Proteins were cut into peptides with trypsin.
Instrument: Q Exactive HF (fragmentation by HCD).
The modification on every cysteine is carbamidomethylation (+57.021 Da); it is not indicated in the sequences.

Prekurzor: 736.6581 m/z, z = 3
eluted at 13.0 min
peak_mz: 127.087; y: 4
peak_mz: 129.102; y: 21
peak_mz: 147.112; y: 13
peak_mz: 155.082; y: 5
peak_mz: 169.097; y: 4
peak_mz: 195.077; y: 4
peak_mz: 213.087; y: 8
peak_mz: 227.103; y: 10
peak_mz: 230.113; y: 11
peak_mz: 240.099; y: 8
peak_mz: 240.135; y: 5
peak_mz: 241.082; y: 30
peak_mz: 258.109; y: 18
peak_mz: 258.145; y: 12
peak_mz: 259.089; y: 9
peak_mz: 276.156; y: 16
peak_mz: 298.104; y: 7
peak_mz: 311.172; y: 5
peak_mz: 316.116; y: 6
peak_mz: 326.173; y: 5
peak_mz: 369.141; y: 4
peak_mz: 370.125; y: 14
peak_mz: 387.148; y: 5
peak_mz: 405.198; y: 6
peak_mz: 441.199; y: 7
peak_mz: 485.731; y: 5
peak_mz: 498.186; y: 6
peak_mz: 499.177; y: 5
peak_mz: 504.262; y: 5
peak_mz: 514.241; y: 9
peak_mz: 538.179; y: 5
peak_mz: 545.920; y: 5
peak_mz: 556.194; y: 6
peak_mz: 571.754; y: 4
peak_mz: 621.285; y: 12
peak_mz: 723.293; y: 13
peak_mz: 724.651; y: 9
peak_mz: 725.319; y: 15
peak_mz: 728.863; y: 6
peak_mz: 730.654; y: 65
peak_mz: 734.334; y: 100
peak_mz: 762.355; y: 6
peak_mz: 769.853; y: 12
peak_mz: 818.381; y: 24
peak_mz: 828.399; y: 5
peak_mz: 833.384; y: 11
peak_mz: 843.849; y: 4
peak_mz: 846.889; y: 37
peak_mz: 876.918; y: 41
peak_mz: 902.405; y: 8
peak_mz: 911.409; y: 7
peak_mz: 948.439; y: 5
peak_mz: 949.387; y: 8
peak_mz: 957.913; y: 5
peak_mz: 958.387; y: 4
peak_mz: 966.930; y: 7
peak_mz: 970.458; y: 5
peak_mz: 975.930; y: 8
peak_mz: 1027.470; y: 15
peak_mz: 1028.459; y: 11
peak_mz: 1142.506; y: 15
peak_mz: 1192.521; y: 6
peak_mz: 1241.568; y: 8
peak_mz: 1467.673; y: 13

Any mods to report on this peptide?
Yes, specifically deamidation on N11.

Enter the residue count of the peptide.
It has 20 residues.

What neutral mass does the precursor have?
The value is 2206.952 Da, the product of (m/z − 1.00728) and 3.

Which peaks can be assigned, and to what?
y1 147.112; y2 276.156; y3 405.198; y4 504.262; y6 762.355; y7 833.384; y8 970.458; y8(2+) 485.731; y9 1027.470; y9(2+) 514.241; y10 1142.506; y10(2+) 571.754; y11 1241.568; y11(2+) 621.285; y13 1467.673; y13(2+) 734.334; y14(2+) 769.853; y15(2+) 818.381; y16(2+) 846.889; y17(2+) 911.409; y18(2+) 975.930; b2 258.109; b3 387.148; b17(2+) 902.405; y1-18 129.102; y2-18 258.145; y13-18(2+) 725.319; y18-18(2+) 966.930; b2-18 240.099; b2-17 241.082; b3-18 369.141; b3-17 370.125; b4-18 498.186; b4-17 499.177; b5-17 556.194; b7-18 723.293; b9-18 949.387; b16-18(2+) 843.849; b18-18(2+) 957.913; b18-17(2+) 958.387; a2 230.113; prec-18(3+) 730.654; int. GP-28 127.087; int. GP 155.082; int. PA 169.097; int. PE 227.103; int. EEG-18 298.104; int. EEG 316.116; int. PEV 326.173; int. PEVN[+0.9840] 441.199

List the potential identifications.
QEEEGPAPEVN[+0.9840]GHAEEVEEK
Match probability: 0.99

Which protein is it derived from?
FERM domain-containing protein (F2P81_023925, A0A6A4RSZ5), residues 161 to 180 (shared; other genes: 1).

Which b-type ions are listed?
b2, b3 and b17.

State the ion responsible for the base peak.
m/z 734.334 is labelled y13(2+), which refers to the last 13 residues (PEVNGHAEEVEEK), charge 2+.

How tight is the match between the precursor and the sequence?
The calculated value is m/z 736.6573, and the resulting error is +1.0 ppm.